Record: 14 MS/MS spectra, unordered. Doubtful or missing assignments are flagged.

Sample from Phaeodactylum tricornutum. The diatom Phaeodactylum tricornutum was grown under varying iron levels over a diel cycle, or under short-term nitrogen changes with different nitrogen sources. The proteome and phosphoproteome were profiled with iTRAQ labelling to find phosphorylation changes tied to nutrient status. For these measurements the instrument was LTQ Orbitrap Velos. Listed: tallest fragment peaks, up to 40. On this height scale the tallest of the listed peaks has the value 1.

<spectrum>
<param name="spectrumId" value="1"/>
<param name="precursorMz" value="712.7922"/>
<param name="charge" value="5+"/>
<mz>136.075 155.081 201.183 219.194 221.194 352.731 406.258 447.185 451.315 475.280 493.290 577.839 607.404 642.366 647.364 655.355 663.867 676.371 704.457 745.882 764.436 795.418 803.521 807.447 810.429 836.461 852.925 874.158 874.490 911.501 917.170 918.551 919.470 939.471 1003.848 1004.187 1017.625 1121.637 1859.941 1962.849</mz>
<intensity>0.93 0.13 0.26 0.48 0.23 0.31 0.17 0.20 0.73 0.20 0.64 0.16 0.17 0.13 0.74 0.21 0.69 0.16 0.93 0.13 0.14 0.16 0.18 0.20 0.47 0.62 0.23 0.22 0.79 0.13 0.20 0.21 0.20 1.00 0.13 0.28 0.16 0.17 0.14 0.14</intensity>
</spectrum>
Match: (itraq8)-TSPGYEISENEGK(itraq8)YQIHVDVPGVK(itraq8) isolated at M+1
Confidence: high, 90%
Could also be: (itraq8)-TSPGYEISEN(deam)EGK(itraq8)YQIHVDVPGVK(itraq8) [very low, 5%]
Deamidation and a 13C precursor both add about 1 Da.
PTMs: an iTRAQ 8-plex tag on the N-terminus, an iTRAQ 8-plex tag on K13 and an iTRAQ 8-plex tag on K24
Elemental formula: C138[13C]21H252N39[15N]3O49
Theoretical neutral mass: 3557.9134 Da
Observed mass: 3558.925 Da (M+1 peak)
Peak assignments for the leading candidate:
- y1 +K(itraq8), 451.315
- y3 +GV, 607.404
- y4 +P, 704.457
- y4++, 352.731
- y5 +V, 803.521
- y6 +D, 918.551
- y7 +V, 1017.625
- y8++ +H, 577.839
- y15+++, 764.436
- y16+++ +E, 807.447
- y17+++ +S, 836.461
- y18+++ +I, 874.158
- y19+++ +E, 917.170
- b1 +(itraq8)-T, 406.258
- b2 +S, 493.290
- b4 +PG, 647.364
- b5 +Y, 810.429
- b6 +E, 939.471
- b19+++, 919.470
- b22+++ +VPG, 1003.848
- b2-H2O, 475.280
- int. PG, 155.081
- int. PGYE, 447.185
- Y immonium, 136.075
- y18+++ M+1, 874.490
- b22+++ M+1, 1004.187

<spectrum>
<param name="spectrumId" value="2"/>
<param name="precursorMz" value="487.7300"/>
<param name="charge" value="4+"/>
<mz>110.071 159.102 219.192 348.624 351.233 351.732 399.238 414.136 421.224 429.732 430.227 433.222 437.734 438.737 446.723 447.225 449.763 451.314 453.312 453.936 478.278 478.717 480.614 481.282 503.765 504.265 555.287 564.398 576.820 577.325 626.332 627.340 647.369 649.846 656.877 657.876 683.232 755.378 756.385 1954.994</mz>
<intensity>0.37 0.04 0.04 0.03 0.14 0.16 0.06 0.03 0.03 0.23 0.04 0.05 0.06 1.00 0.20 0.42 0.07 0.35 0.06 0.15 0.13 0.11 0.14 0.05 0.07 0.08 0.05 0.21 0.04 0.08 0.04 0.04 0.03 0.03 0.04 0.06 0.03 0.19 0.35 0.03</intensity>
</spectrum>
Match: not identified
Observed mass: 1946.891 Da

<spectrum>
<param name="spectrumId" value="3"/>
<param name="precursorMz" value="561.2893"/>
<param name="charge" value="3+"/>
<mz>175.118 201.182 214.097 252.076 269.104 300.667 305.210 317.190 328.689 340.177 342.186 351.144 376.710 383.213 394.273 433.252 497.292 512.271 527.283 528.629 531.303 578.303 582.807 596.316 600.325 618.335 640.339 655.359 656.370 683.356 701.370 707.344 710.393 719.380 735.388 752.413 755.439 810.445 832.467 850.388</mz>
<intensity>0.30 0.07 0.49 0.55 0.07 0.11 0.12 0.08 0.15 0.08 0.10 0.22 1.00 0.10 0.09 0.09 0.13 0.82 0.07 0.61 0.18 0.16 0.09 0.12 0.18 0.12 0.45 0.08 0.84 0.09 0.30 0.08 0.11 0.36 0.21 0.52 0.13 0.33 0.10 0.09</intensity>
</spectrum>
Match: not identified
Observed mass: 1680.846 Da

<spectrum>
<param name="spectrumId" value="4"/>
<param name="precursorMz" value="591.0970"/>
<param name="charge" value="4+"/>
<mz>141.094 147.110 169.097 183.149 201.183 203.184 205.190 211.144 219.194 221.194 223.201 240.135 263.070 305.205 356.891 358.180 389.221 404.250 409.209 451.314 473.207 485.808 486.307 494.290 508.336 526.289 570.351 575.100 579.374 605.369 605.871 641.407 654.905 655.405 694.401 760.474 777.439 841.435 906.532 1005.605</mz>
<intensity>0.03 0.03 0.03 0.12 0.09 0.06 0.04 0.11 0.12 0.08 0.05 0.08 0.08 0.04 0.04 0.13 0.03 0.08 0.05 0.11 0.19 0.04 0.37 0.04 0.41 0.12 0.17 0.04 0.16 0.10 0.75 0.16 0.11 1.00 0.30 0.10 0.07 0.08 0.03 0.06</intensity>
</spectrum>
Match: (itraq8)-SFK(itraq8)PAAVPLM(ox)DAGK(itraq8) isolated at M+1
Confidence: very high, 98%
PTMs: an iTRAQ 8-plex tag on the N-terminus, an iTRAQ 8-plex tag on K3, oxidation on M10 and an iTRAQ 8-plex tag on K14
Elemental formula: C86[13C]21H178N25[15N]3O28S
Theoretical neutral mass: 2359.3702 Da
Observed mass: 2360.359 Da (M+1 peak)
Peak assignments:
- y1 +K(itraq8), 451.314
- y2 +G, 508.336
- y3 +A, 579.374
- y4 +D, 694.401
- y5 +M(ox), 841.435
- y7++ +PL, 526.289
- b3++ +(itraq8)-SFK(itraq8), 486.307
- b5++ +PA, 570.351
- b6++ +A, 605.871
- b7++ +V, 655.405
- b9++ +PL, 760.474
- y5-CH4SO, 777.439
- y7-CH4SO++, 494.290
- int. PA, 169.097
- int. PL-CO, 183.149
- int. PL, 211.144
- int. PAA, 240.135
- int. M(ox)D, 263.070
- int. PLM(ox), 358.180
- int. PLM(ox)D, 473.207

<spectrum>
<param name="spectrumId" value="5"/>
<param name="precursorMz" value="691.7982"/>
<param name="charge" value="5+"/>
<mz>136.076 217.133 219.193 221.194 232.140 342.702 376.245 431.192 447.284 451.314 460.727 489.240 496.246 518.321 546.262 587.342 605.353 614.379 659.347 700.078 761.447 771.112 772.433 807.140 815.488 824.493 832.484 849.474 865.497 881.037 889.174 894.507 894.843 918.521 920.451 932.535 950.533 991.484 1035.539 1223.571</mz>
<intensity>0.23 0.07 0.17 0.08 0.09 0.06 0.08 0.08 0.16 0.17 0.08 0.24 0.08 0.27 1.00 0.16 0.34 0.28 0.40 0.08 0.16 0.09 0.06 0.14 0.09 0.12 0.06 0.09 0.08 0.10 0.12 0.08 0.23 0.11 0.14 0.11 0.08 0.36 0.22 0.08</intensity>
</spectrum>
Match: not identified
Observed mass: 3453.955 Da

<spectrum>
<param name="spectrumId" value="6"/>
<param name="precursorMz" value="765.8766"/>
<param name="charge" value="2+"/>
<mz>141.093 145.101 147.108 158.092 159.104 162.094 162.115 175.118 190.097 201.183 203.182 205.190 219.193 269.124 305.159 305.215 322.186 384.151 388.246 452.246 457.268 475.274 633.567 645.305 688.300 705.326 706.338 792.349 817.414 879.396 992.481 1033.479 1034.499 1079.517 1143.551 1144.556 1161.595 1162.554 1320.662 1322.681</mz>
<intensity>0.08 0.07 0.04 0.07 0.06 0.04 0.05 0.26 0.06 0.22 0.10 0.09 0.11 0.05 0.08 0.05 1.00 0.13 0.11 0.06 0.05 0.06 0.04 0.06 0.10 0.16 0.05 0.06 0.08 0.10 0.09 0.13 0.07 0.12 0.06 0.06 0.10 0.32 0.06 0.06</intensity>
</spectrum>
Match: (itraq8)-M(ox)SISSPGNDFR
Confidence: very high, 99%
PTMs: an iTRAQ 8-plex tag on the N-terminus and oxidation on M1
Elemental formula: C57[13C]7H103N18[15N]O22S
Theoretical neutral mass: 1529.7451 Da
Error: -4.2 ppm
Observed mass: 1529.739 Da
Peak assignments:
- y1 +R, 175.118
- y2 +F, 322.186
- y6, 705.326
- y7 +S, 792.349
- y8 +S, 879.396
- y9 +I, 992.481
- y10 +S, 1079.517
- b1 +(itraq8)-M(ox), 452.246
- y1-NH3, 158.092
- y2-NH3, 305.159
- y6-NH3, 688.300
- b2-CH4SO, 475.274
- int. PGN, 269.124
- int. PGND, 384.151
- whole tag, 305.215
- y6 M+1, 706.338

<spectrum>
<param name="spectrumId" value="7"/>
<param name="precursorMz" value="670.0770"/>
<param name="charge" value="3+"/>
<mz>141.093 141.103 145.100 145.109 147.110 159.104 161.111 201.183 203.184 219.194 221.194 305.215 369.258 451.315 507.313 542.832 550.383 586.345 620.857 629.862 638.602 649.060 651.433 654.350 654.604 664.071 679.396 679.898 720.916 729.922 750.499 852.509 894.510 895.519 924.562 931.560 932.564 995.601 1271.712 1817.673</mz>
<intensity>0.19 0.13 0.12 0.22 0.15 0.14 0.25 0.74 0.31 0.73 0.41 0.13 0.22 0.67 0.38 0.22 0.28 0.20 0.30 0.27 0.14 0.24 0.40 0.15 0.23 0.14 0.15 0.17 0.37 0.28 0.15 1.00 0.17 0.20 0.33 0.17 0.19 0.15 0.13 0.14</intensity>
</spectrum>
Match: (itraq8)-K(itraq8)FEASSVTVK(itraq8)
Confidence: very high, 99%
PTMs: an iTRAQ 8-plex tag on the N-terminus, an iTRAQ 8-plex tag on K1 and an iTRAQ 8-plex tag on K10
Elemental formula: C70[13C]21H154N21[15N]3O25
Theoretical neutral mass: 2007.2133 Da
Error: -2.0 ppm
Observed mass: 2007.209 Da
Peak assignments:
- y1 +K(itraq8), 451.315
- y2 +V, 550.383
- y3 +T, 651.433
- y4 +V, 750.499
- y6 +SS, 924.562
- y7 +A, 995.601
- y9 +FE, 1271.712
- b1++ +(itraq8)-K(itraq8), 369.258
- b3++ +FE, 507.313
- b4++ +A, 542.832
- b5++ +S, 586.345
- b6++ +S, 629.862
- b7++ +V, 679.396
- b8++ +T, 729.922
- b6-H2O++, 620.857
- b8-H2O++, 720.916
- p-H2O+++, 664.071
- whole tag, 305.215
- b7++ M+1, 679.898

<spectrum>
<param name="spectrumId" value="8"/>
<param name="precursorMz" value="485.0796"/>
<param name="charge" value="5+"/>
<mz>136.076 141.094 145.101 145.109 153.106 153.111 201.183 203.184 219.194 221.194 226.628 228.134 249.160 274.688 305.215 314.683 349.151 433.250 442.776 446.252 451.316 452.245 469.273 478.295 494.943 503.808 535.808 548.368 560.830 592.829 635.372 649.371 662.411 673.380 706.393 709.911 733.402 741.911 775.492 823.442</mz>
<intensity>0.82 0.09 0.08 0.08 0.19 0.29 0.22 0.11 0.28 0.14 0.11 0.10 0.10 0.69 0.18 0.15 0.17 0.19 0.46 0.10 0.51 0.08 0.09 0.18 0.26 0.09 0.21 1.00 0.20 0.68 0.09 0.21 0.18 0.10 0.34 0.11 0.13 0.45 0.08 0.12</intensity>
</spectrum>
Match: (itraq8)-M(ox)K(itraq8)ADNINAYINPK(itraq8) isolated at M+1
Confidence: very high, 99%
PTMs: an iTRAQ 8-plex tag on the N-terminus, oxidation on M1, an iTRAQ 8-plex tag on K2 and an iTRAQ 8-plex tag on K13
Elemental formula: C86[13C]21H178N27[15N]3O30S
Theoretical neutral mass: 2419.3661 Da
Observed mass: 2420.362 Da (M+1 peak)
Peak assignments:
- y1 +K(itraq8), 451.316
- y2 +P, 548.368
- y2++, 274.688
- y3 +N, 662.411
- y4 +I, 775.492
- y10++, 733.402
- b1 +(itraq8)-M(ox), 452.245
- b2++ +K(itraq8), 442.776
- b3++ +A, 478.295
- b4++ +D, 535.808
- b5++ +N, 592.829
- b6++ +I, 649.371
- b7++ +N, 706.393
- b8++ +A, 741.911
- b9++ +Y, 823.442
- int. NI, 228.134
- int. NAY, 349.151
- Y immonium, 136.076
- whole tag, 305.215

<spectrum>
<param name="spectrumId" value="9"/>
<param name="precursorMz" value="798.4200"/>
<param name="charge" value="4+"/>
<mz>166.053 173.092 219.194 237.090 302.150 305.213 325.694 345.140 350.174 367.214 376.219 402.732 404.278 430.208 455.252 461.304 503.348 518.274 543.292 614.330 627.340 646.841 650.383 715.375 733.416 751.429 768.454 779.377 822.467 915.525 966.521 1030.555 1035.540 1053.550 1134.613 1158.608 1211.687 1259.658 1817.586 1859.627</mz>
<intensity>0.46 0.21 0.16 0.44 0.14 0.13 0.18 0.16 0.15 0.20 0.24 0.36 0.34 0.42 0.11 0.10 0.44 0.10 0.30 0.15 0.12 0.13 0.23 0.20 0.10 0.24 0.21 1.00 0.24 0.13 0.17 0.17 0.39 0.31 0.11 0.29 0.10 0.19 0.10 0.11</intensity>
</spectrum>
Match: (itraq8)-VVM(ox)TASGSVTGADFSTFK(itraq8)PGFQIAM(ox) isolated at M+1
Confidence: very high, 99%
PTMs: an iTRAQ 8-plex tag on the N-terminus, oxidation on M3, an iTRAQ 8-plex tag on K18 and oxidation on M25
Elemental formula: C128[13C]14H225N33[15N]2O43S2
Theoretical neutral mass: 3188.6347 Da
Observed mass: 3189.651 Da (M+1 peak)
Peak assignments:
- y1 +M(ox), 166.053
- y2 +A, 237.090
- y3 +I, 350.174
- y7, 779.377
- y8 +K(itraq8), 1211.687
- b1 +(itraq8)-V, 404.278
- b2 +V, 503.348
- b3 +M(ox), 650.383
- b4 +T, 751.429
- b5 +A, 822.467
- b7 +SG, 966.521
- b8 +S, 1053.550
- y2-CH4SO, 173.092
- y7-CH4SO, 715.375
- b4-H2O, 733.416
- b8-H2O, 1035.540
- b9-H2O, 1134.613
- int. PGF, 302.150
- int. TGAD, 345.140
- int. PGFQ, 430.208
- int. PGFQI, 543.292
- int. PGFQIA, 614.330
- int. STFK(itraq8), 768.454
- whole tag, 305.213

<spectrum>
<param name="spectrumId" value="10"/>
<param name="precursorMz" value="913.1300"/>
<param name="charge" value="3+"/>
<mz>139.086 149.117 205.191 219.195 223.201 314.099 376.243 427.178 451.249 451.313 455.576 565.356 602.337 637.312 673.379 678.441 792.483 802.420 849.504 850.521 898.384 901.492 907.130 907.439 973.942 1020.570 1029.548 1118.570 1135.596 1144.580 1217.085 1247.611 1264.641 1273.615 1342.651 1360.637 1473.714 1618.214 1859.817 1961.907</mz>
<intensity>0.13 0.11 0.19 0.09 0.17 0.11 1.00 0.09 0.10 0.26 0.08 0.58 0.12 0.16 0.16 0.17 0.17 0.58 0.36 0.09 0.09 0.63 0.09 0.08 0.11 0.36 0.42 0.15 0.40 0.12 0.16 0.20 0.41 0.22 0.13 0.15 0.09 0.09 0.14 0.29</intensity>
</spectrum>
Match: unassigned
Observed mass: 2736.368 Da

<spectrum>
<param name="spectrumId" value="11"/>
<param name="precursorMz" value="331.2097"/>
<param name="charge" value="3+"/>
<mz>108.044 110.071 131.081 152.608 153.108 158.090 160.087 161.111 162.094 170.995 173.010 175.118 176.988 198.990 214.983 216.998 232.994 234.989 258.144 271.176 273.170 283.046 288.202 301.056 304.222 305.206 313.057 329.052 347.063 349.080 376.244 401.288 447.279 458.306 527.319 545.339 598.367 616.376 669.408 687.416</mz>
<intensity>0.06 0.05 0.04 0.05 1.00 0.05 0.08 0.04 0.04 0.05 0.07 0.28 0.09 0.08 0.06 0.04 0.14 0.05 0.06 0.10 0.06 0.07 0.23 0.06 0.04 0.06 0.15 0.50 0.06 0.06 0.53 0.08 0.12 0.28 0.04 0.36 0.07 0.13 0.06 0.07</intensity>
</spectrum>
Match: (itraq8)-AASGIIR
Confidence: very high, 99%
PTMs: an iTRAQ 8-plex tag on the N-terminus
Elemental formula: C36[13C]7H78N13[15N]O12
Theoretical neutral mass: 990.6129 Da
Error: -5.6 ppm
Observed mass: 990.607 Da
Peak assignments:
- y1 +R, 175.118
- y2 +I, 288.202
- y3 +I, 401.288
- y4 +G, 458.306
- y5 +S, 545.339
- y5++, 273.170
- y6 +A, 616.376
- b1 +(itraq8)-A, 376.244
- b2 +A, 447.279
- y1-NH3, 158.090
- y2-NH3, 271.176
- y6-H2O, 598.367
- int. SGI, 258.144
- whole tag, 305.206

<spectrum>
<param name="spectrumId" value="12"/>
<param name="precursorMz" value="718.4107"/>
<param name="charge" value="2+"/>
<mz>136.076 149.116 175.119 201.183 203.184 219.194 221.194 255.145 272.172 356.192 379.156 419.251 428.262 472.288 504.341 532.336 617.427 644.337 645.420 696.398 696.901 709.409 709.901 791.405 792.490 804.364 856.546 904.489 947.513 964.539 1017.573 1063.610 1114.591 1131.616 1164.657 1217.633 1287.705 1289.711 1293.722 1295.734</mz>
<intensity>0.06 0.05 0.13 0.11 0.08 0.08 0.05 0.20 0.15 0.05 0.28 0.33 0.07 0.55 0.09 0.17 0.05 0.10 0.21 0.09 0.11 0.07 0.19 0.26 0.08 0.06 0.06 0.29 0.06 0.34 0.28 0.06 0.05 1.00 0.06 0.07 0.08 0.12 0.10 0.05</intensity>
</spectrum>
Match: (itraq8)-NLLFGDVTPR
Confidence: very high, 99%
PTMs: an iTRAQ 8-plex tag on the N-terminus
Elemental formula: C58[13C]7H106N17[15N]O18
Theoretical neutral mass: 1434.8138 Da
Error: -4.8 ppm
Observed mass: 1434.807 Da
Peak assignments:
- y1 +R, 175.119
- y2 +P, 272.172
- y4 +VT, 472.288
- y6 +GD, 644.337
- y7 +F, 791.405
- y8 +L, 904.489
- y9 +L, 1017.573
- b1 +(itraq8)-N, 419.251
- b2 +L, 532.336
- b3 +L, 645.420
- b4 +F, 792.490
- b6 +GD, 964.539
- b7 +V, 1063.610
- b8 +T, 1164.657
- y2-NH3, 255.145
- y3-NH3, 356.192
- b6-NH3, 947.513
- a2, 504.341
- a3, 617.427
- p-H2O++, 709.409
- p-NH3++, 709.901

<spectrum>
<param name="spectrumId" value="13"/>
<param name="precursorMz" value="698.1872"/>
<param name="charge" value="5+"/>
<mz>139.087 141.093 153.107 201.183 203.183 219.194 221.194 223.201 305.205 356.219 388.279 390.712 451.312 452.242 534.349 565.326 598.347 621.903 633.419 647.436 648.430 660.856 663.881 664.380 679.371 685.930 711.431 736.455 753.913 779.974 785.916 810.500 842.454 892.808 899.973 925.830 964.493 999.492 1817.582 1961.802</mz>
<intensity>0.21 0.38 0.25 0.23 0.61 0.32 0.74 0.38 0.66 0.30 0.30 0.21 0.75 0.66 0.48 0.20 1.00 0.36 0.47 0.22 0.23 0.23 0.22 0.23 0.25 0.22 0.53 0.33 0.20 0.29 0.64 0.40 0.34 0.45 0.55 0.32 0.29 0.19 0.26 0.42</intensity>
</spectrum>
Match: (itraq8)-M(ox)LNTNK(itraq8)EDLDESTQK(itraq8)VIM(ox)K(itraq8) isolated at M+1
Confidence: very high, 99%
PTMs: an iTRAQ 8-plex tag on the N-terminus, oxidation on M1, an iTRAQ 8-plex tag on K6, an iTRAQ 8-plex tag on K15, oxidation on M18 and an iTRAQ 8-plex tag on K19
Elemental formula: C121[13C]28H257N37[15N]4O48S2
Theoretical neutral mass: 3484.9192 Da
Observed mass: 3485.900 Da (M+1 peak)
Peak assignments:
- y1 +K(itraq8), 451.312
- y2 +M(ox), 598.347
- y3 +I, 711.431
- y3++, 356.219
- y4 +V, 810.500
- y5++ +K(itraq8), 621.903
- y6++ +Q, 685.930
- y7++ +T, 736.455
- y8++ +S, 779.974
- b1 +(itraq8)-M(ox), 452.242
- b2 +L, 565.326
- b3 +N, 679.371
- b6++ +TNK(itraq8), 663.881
- b8++ +ED, 785.916
- b9++ +L, 842.454
- b10++ +D, 899.973
- b11++ +E, 964.493
- b15+++, 892.808
- b16+++ +V, 925.830
- y2-CH4SO, 534.349
- y3-CH4SO, 647.436
- b12-NH3++, 999.492
- whole tag, 305.205
- y3-CH4SO M+1, 648.430
- b6++ M+1, 664.380

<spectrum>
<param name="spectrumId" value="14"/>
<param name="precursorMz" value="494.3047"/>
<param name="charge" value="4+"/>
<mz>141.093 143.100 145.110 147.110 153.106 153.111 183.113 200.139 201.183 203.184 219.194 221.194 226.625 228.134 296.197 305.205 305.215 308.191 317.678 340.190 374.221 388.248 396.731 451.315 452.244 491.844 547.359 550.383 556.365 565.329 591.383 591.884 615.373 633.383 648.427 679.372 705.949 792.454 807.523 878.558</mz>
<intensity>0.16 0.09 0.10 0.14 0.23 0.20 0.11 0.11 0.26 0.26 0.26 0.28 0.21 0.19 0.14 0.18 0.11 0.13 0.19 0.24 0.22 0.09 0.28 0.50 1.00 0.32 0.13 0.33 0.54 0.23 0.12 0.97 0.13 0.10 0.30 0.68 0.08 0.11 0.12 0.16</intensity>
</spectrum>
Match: (itraq8)-M(ox)LNIAEK(itraq8)VK(itraq8)
Confidence: very high, 99%
PTMs: an iTRAQ 8-plex tag on the N-terminus, oxidation on M1, an iTRAQ 8-plex tag on K7 and an iTRAQ 8-plex tag on K9
Elemental formula: C67[13C]21H156N21[15N]3O23S
Theoretical neutral mass: 1973.2111 Da
Error: -10.8 ppm
Observed mass: 1973.190 Da
Peak assignments:
- y1 +K(itraq8), 451.315
- y2 +V, 550.383
- y3++ +K(itraq8), 491.844
- y4++ +E, 556.365
- y5++ +A, 591.884
- y6++ +I, 648.427
- b1 +(itraq8)-M(ox), 452.244
- b2 +L, 565.329
- b3 +N, 679.372
- b4 +I, 792.454
- y4-H2O++, 547.359
- b3-CH4SO, 615.373
- int. LN-CO, 200.139
- int. LN, 228.134
- int. AEK(itraq8), 633.383
- whole tag, 305.215